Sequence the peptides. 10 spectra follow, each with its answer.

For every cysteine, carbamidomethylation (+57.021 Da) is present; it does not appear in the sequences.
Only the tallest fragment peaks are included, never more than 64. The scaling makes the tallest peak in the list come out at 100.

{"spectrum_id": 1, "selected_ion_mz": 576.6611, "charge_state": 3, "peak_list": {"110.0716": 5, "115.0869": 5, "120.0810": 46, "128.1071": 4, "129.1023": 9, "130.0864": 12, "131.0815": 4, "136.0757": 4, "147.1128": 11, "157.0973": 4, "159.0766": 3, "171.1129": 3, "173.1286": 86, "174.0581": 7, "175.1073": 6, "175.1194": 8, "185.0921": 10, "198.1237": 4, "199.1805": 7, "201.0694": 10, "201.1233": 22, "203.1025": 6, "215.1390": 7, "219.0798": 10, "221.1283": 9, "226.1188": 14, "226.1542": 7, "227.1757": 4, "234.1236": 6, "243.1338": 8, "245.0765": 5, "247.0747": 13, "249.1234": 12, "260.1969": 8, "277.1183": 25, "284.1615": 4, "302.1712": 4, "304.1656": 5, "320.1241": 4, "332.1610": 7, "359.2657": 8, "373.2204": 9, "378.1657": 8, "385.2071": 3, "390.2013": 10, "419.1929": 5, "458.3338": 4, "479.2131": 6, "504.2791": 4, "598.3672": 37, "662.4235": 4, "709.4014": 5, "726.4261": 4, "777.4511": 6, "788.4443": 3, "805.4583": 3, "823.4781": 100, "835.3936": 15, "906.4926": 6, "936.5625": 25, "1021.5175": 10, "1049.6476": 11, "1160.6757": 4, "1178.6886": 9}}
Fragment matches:
120.0810: imm F
173.1286: a_2
175.1073: internal-TT-CO
175.1194: y_1
185.0921: internal-TT-H2O
198.1237: internal-PQ-CO
199.1805: internal-IL-CO
201.1233: b_2
203.1025: internal-TT
215.1390: internal-IT
221.1283: internal-TF-CO
226.1188: internal-PQ
226.1542: internal-PK
227.1757: internal-IL
243.1338: internal-EI
249.1234: internal-TF
277.1183: internal-FE
284.1615: b_3-H2O
302.1712: b_3
373.2204: y_3
378.1657: internal-TFE
385.2071: b_4-H2O
390.2013: internal-FEI
479.2131: internal-TTFE
598.3672: y_5
709.4014: y_6-NH3
726.4261: y_6
823.4781: y_7
936.5625: y_8
1049.6476: y_9
1160.6757: y_10-H2O
1178.6886: y_10
Interpretation: SITTFEILPQPKPTR, 99%
Mass error: -0.2 ppm; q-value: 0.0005

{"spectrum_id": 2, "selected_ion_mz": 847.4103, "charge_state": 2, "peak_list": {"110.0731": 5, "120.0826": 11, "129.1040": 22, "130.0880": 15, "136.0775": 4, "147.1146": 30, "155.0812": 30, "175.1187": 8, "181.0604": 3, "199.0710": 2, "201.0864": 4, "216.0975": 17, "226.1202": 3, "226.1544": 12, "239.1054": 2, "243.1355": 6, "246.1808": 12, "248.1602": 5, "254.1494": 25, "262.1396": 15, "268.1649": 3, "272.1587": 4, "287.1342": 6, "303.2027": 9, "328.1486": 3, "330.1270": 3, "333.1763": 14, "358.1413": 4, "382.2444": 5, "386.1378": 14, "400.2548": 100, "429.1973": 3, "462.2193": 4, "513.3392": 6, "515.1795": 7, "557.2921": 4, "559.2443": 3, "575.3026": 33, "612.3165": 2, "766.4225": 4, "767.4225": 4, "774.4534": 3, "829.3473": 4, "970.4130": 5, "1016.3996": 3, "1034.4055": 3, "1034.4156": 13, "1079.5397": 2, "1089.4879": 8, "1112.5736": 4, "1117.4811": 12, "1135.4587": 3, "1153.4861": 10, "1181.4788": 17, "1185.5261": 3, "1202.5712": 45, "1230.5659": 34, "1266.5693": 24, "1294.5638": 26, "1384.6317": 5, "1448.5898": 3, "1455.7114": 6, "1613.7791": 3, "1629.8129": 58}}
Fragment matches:
120.0826: imm F
130.0880: y_1-NH3
147.1146: y_1
216.0975: internal-TGG
246.1808: y_2
254.1494: internal-PGV
268.1649: internal-LPG
303.2027: y_3
382.2444: y_4-H2O
400.2548: y_4
513.3392: y_5
774.4534: y_8
970.4130: b_10-CH4SO
1016.3996: b_10-H2O
1034.4156: b_10
1117.4811: b_11-CH4SO
1153.4861: a_11
1181.4788: b_11
1230.5659: b_12-CH4SO
1266.5693: a_12
1294.5638: b_12
Interpretation: NSCRPGM(ox)TGGFLPGVK, 99%
Mass error: -0.9 ppm; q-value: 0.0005

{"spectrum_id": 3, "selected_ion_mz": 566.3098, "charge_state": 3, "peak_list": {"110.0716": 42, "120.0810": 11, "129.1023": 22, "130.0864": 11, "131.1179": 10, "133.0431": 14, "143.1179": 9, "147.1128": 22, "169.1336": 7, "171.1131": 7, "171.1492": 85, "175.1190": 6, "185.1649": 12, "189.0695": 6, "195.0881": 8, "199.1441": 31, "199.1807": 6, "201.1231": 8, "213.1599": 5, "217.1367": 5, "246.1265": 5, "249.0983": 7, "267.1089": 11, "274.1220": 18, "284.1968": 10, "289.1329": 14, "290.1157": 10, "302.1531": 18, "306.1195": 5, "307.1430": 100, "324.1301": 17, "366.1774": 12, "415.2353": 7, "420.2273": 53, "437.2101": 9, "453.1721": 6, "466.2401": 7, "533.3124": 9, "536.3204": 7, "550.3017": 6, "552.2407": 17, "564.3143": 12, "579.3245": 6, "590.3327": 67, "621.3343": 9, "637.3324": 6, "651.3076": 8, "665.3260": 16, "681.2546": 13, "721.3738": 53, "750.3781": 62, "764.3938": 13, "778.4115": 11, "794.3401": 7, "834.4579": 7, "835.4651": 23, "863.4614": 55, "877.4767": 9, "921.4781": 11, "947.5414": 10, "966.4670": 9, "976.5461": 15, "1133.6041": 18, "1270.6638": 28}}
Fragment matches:
110.0716: imm H
129.1023: y_1-H2O
130.0864: y_1-NH3
133.0431: imm C(cam)
143.1179: internal-GI-CO
147.1128: y_1
171.1131: internal-GI
171.1492: a_2
189.0695: internal-MG
195.0881: internal-HG
199.1441: b_2
246.1265: internal-LC-CO
249.0983: internal-EH-H2O
267.1089: internal-EH
274.1220: internal-LC
284.1968: internal-GIL
289.1329: y_2-H2O
290.1157: y_2-NH3
302.1531: internal-LMG
306.1195: internal-EHG-H2O
307.1430: y_2
324.1301: internal-EHG
366.1774: internal-VEH
415.2353: internal-LLMG
420.2273: y_3
453.1721: internal-EHGE
533.3124: y_4
536.3204: a_5
564.3143: b_5
590.3327: y_5
621.3343: b_6
721.3738: y_6
750.3781: b_7
834.4579: y_7
835.4651: a_8
863.4614: b_8
947.5414: y_8
976.5461: b_9
1133.6041: y_10
1270.6638: y_11
Interpretation: VVVEHGELLMGILCK, 99%
Mass error: +1.4 ppm; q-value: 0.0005

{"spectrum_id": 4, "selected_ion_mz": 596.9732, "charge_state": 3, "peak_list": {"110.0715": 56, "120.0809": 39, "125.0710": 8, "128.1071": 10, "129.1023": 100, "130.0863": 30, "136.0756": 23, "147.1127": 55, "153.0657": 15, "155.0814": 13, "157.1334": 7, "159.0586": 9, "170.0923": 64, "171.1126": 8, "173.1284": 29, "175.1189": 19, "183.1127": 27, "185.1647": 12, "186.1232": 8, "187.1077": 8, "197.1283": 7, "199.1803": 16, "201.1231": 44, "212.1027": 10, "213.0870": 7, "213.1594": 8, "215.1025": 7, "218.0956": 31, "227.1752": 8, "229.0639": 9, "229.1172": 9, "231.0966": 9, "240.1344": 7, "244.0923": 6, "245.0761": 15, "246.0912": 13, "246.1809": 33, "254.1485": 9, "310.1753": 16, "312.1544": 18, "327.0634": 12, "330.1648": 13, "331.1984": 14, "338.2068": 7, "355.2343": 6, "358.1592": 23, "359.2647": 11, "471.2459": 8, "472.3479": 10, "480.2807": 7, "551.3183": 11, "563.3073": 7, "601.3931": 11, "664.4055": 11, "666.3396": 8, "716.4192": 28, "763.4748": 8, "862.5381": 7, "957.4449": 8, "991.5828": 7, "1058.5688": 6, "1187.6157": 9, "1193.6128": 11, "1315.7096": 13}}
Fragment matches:
129.1023: y_1-H2O
130.0863: y_1-NH3
147.1127: y_1
218.0956: a_2
229.0639: b_2-NH3
246.0912: b_2
246.1809: y_2
358.1592: internal-DEL
359.2647: y_3
471.2459: internal-DELI
472.3479: y_4
601.3931: y_5
716.4192: y_6
1058.5688: y_9
1187.6157: y_10
1315.7096: y_11
Interpretation: NMDIKEENVDELIVK, 99%
Mass error: +0.1 ppm; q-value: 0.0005

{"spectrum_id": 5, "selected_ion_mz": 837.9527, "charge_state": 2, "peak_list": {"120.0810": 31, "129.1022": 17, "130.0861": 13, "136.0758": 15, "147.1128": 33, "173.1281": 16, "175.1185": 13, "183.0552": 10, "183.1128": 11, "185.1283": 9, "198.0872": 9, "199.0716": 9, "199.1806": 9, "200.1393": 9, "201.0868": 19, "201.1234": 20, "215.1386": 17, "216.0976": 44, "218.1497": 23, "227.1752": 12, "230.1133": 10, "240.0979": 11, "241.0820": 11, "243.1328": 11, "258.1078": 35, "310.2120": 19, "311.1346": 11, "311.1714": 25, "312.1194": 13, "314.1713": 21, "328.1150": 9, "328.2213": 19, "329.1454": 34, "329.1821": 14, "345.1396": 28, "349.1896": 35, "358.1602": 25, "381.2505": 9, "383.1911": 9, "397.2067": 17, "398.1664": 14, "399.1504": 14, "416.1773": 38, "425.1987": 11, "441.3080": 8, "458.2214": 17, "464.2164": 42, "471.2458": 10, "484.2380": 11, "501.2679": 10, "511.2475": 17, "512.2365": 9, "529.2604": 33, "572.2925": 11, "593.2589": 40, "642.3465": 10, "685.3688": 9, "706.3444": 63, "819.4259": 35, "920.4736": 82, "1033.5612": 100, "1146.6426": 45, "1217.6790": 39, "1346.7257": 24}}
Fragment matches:
129.1022: y_1-H2O
130.0861: y_1-NH3
147.1128: y_1
173.1281: a_2
183.1128: b_2-H2O
185.1283: internal-AI
198.0872: internal-SQ-H2O
199.1806: internal-IL-CO
200.1393: y_2-H2O
201.0868: internal-EA
201.1234: b_2
215.1386: internal-LT
216.0976: internal-SQ
218.1497: y_2
227.1752: internal-IL
230.1133: internal-QE-CO
240.0979: internal-QE-H2O
243.1328: internal-LE
258.1078: internal-QE
310.2120: internal-ILT-H2O
311.1346: internal-QEA-H2O
311.1714: b_3-H2O
314.1713: internal-EAI
328.2213: internal-ILT
329.1454: internal-QEA
329.1821: b_3
345.1396: internal-SQE
349.1896: y_3
358.1602: internal-LED
416.1773: internal-SQEA
441.3080: internal-ILTI
458.2214: b_4
464.2164: y_4
471.2458: internal-ILED
501.2679: a_5
511.2475: b_5-H2O
512.2365: b_5-NH3
529.2604: b_5
593.2589: y_5
642.3465: b_6
706.3444: y_6
819.4259: y_7
920.4736: y_8
1033.5612: y_9
1146.6426: y_10
1217.6790: y_11
1346.7257: y_12
Interpretation: LSQEAILTILEDMAK, 99%
Mass error: -0.1 ppm; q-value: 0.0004

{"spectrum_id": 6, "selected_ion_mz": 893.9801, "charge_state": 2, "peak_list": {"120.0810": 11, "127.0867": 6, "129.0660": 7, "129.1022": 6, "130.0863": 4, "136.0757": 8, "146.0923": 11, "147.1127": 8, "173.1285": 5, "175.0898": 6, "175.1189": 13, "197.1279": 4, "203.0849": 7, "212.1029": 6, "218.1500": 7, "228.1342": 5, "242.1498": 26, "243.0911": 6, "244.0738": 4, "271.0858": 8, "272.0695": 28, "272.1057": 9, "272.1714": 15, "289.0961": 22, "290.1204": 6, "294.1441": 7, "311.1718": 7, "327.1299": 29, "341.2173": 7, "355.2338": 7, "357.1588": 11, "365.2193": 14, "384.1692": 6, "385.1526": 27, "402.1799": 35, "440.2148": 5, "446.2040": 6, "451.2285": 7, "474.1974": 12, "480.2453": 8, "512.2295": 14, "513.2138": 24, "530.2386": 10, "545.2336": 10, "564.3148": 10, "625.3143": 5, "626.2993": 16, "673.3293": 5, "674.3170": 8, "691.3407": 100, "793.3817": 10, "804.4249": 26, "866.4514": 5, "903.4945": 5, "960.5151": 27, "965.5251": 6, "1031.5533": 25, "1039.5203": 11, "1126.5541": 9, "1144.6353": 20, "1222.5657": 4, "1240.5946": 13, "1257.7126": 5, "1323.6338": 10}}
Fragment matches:
120.0810: imm F
129.0660: internal-AG
129.1022: y_1-H2O
130.0863: y_1-NH3
147.1127: y_1
212.1029: internal-PN
218.1500: y_2
228.1342: internal-AGV
242.1498: internal-LQ
271.0858: b_2-H2O
272.0695: b_2-NH3
289.0961: b_2
327.1299: internal-PND
341.2173: internal-LAGV
355.2338: internal-LQI
365.2193: y_3
384.1692: b_3-H2O
385.1526: b_3-NH3
402.1799: b_3
440.2148: internal-LPND
474.1974: internal-PNDF
480.2453: y_4
512.2295: b_4-H2O
513.2138: b_4-NH3
530.2386: b_4
545.2336: internal-PNDFA
625.3143: b_5-H2O
626.2993: b_5-NH3
673.3293: y_6-H2O
674.3170: y_6-NH3
691.3407: y_6
804.4249: y_7
866.4514: b_8-H2O
903.4945: y_8
960.5151: y_9
965.5251: b_9-H2O
1031.5533: y_10
1144.6353: y_11
1257.7126: y_12
Interpretation: QCLQILAGVLPNDFAK, 99%
Mass error: +0.5 ppm; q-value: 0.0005

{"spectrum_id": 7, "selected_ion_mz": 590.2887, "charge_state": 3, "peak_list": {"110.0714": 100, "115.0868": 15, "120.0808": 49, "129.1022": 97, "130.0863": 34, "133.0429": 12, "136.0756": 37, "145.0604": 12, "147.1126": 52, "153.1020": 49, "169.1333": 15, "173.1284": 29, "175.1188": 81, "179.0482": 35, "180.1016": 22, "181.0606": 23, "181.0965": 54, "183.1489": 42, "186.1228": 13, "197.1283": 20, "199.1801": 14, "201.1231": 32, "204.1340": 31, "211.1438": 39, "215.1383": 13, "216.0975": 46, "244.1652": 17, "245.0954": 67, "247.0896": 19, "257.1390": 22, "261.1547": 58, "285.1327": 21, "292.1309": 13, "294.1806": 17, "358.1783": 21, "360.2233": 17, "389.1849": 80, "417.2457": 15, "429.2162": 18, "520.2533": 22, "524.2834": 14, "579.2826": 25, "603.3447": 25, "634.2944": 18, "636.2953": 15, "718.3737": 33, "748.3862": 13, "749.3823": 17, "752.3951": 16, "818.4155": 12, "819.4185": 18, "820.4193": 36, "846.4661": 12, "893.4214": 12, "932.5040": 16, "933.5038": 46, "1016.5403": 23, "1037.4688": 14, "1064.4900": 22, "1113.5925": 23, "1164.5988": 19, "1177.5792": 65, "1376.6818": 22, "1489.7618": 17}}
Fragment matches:
120.0808: imm F
175.1188: y_1
216.0975: b_2
417.2457: y_3
603.3447: y_5
718.3737: y_6
846.4661: y_7
1164.5988: y_10
1376.6818: y_12-CH4SO
1489.7618: y_13-CH4SO
Interpretation: SQLM(ox)ENGFKDSVIER, 90%
Mass error: -1.1 ppm; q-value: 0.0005

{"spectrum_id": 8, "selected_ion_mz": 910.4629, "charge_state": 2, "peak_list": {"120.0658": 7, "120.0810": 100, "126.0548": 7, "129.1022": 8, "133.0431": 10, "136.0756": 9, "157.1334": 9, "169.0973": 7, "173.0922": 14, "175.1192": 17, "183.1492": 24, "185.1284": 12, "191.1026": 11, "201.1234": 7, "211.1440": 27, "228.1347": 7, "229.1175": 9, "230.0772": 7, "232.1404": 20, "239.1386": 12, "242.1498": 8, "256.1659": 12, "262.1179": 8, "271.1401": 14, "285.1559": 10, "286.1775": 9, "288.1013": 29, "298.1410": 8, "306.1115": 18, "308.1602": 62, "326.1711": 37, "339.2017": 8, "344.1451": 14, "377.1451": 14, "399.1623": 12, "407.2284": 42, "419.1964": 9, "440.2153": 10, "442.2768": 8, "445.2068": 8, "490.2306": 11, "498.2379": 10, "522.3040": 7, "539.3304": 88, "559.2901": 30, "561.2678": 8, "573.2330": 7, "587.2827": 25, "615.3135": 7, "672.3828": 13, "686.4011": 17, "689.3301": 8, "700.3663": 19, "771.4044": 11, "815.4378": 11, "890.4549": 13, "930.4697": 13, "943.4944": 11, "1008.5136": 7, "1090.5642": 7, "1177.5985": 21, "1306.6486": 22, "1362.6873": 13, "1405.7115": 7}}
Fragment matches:
120.0658: y_1
120.0810: imm F
173.0922: y_2-H2O
191.1026: y_2
230.0772: internal-DGG
262.1179: internal-GGF
271.1401: internal-NGV
285.1559: internal-ING
286.1775: y_3-H2O
288.1013: b_3-H2O
306.1115: b_3
326.1711: internal-PID
339.2017: internal-QLP
377.1451: internal-DGGF
419.1964: b_4
440.2153: internal-PIDGG
573.2330: b_6-NH3
587.2827: internal-PIDGGF
689.3301: b_7
890.4549: y_9
930.4697: b_9
Interpretation: SSMINGVQLPIDGGFLAT, 90%
Mass error: -4.0 ppm; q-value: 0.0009

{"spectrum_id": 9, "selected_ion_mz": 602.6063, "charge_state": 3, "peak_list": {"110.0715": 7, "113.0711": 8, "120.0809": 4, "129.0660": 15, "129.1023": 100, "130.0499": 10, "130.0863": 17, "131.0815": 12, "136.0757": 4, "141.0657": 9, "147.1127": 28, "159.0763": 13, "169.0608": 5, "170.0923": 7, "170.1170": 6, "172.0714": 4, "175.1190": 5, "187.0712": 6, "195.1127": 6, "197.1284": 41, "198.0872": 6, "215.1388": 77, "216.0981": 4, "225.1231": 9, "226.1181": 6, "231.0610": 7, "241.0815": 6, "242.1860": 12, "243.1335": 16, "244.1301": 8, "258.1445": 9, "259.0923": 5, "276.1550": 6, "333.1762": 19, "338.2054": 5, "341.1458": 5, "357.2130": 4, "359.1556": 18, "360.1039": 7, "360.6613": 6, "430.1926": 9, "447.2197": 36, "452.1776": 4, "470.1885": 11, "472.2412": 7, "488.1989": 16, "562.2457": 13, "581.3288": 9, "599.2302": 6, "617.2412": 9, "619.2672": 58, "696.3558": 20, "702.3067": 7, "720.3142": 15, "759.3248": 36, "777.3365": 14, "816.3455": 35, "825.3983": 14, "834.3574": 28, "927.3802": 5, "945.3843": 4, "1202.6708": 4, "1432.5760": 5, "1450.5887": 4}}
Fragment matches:
129.1023: y_1-H2O
130.0863: y_1-NH3
131.0815: internal-GT-CO
141.0657: internal-GT-H2O
147.1127: y_1
159.0763: internal-GT
169.0608: internal-EG-H2O
172.0714: internal-NG
187.0712: internal-EG
198.0872: internal-GGT-H2O
215.1388: a_2
216.0981: internal-GGT
225.1231: b_2-H2O
231.0610: internal-DD
241.0815: internal-EE-H2O
242.1860: internal-IK
243.1335: b_2
244.1301: internal-KD
258.1445: y_2-H2O
259.0923: internal-EE
276.1550: y_2
333.1762: y_3
338.2054: b_3-H2O
357.2130: internal-IKD
359.1556: internal-KDD
360.1039: internal-DDE
360.6613: y_7++
430.1926: y_4-NH3
447.2197: y_4
472.2412: internal-IKDD
488.1989: internal-KDDE
562.2457: y_5
581.3288: b_5-H2O
619.2672: y_6
696.3558: b_6-H2O
702.3067: y_7-H2O
720.3142: y_7
759.3248: y_8-H2O
777.3365: y_8
816.3455: y_9-H2O
825.3983: b_7-H2O
834.3574: y_9
945.3843: y_10-H2O
1432.5760: y_14-H2O
1450.5887: y_14
Interpretation: EIIKDDEEGGTGDNGEK, 99%
Mass error: +0.4 ppm; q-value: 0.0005

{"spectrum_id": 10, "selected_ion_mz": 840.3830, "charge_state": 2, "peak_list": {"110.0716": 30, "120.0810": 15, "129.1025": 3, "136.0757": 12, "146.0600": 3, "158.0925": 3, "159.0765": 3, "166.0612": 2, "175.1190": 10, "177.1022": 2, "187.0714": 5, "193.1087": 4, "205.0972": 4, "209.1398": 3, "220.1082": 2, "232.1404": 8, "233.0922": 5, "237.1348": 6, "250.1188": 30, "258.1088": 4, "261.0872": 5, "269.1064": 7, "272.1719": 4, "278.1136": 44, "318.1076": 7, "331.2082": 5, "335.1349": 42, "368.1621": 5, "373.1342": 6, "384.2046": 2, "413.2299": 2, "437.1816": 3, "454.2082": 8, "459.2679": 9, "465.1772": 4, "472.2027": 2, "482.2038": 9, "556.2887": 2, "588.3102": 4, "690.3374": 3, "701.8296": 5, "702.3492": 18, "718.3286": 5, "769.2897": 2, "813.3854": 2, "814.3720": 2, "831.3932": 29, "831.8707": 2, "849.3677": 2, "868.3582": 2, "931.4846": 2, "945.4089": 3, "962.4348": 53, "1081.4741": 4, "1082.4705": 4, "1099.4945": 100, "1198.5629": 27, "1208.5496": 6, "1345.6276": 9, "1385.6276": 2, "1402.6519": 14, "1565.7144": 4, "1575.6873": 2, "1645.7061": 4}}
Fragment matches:
110.0716: imm H
120.0810: imm F
136.0757: imm Y
158.0925: y_1-NH3
175.1190: y_1
177.1022: internal-GF-CO
205.0972: internal-GF
209.1398: internal-VH-CO
232.1404: y_2
237.1348: internal-VH
250.1188: a_2
258.1088: internal-EQ
261.0872: b_2-NH3
269.1064: internal-HM
278.1136: b_2
318.1076: b_3-NH3
331.2082: y_3
335.1349: b_3
368.1621: internal-YGF
373.1342: internal-ENE
384.2046: internal-FVH
454.2082: a_4
459.2679: y_4
465.1772: b_4-NH3
482.2038: b_4
588.3102: y_5
690.3374: a_6
701.8296: y_12++
702.3492: y_6
718.3286: b_6
813.3854: y_7-H2O
814.3720: y_7-NH3
831.3932: y_7
831.8707: p-NH3++
849.3677: b_7
945.4089: y_8-NH3
962.4348: y_8
1081.4741: y_9-H2O
1082.4705: y_9-NH3
1099.4945: y_9
1198.5629: y_10
1345.6276: y_11
1385.6276: y_12-NH3
1402.6519: y_12
1565.7144: y_13
Interpretation: NYGFVHMENEQVGR, 99%
Mass error: -0.4 ppm; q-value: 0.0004

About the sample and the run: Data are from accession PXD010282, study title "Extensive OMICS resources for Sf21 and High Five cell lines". Species in the dataset: Spodoptera frugiperda and Trichoplusia ni. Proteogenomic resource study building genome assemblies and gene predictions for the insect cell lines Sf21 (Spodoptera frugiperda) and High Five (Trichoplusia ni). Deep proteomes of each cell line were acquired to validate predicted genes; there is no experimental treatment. The proteins had been digested by trypsin. Multiply charged fragments may be listed at their singly charged m/z, since the data were charge-deconvoluted.